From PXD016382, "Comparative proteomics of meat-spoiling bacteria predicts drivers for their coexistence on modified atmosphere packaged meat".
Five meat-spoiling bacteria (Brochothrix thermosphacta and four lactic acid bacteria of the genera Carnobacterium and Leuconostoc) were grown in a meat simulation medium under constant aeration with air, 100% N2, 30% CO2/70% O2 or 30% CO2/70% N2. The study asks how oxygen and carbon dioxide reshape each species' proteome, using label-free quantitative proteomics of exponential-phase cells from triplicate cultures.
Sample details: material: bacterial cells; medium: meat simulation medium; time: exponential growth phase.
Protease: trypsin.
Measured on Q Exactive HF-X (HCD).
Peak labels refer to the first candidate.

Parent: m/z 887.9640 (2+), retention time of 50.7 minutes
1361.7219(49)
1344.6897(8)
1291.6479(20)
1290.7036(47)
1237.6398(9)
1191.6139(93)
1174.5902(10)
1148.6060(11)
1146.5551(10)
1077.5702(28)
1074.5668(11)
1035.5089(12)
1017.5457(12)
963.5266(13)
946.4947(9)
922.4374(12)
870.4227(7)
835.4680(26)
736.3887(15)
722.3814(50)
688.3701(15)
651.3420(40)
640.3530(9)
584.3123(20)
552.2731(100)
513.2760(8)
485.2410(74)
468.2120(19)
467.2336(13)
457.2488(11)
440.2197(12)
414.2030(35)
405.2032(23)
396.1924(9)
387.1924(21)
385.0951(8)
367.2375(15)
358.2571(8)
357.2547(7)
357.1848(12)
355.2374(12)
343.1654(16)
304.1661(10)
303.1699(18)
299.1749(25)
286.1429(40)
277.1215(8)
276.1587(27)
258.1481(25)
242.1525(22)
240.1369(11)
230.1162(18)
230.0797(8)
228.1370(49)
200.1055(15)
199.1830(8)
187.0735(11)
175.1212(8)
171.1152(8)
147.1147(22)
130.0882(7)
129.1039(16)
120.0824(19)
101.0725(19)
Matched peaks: 147.11 -> y_1 +K; 276.16 -> y_2 +E; 405.20 -> y_3 +E; 552.27 -> y_4 +F; 651.34 -> y_5 +V; 722.38 -> y_6 +A; 835.47 -> y_7 +L; 963.53 -> y_8 +Q; 1077.57 -> y_9 +N; 1191.61 -> y_10 +N; 1361.72 -> y_12 +AV; 187.07 -> b_2 +AD; 286.14 -> b_3 +V; 414.20 -> b_4 +Q; 485.24 -> b_5 +A; 584.31 -> b_6 +V; 129.10 -> y_1-H2O; 130.09 -> y_1-NH3; 387.19 -> y_3-H2O; 946.49 -> y_8-NH3; 1174.59 -> y_10-NH3; 1344.69 -> y_12-NH3; 736.39 -> y_13-H2O++; 396.19 -> b_4-H2O; 467.23 -> b_5-H2O; 468.21 -> b_5-NH3; 258.15 -> a_3; 457.25 -> a_5; 171.12 -> internal-AV; 200.11 -> internal-QA; 228.14 -> internal-VQ; 242.15 -> internal-QL; 277.12 -> internal-FE; 299.17 -> internal-VQA; 343.17 -> internal-DVQ; 101.07 -> Q immonium; 120.08 -> F immonium
Candidate: ADVQAVNNQLAVFEEK
ID confidence: very high
Close rivals: none
Chemical formula: C77H123N21O27
Calculated monoisotopic mass: 1773.8897 Da
Mass error: +13.4 ppm
Measured neutral mass: 1773.913 Da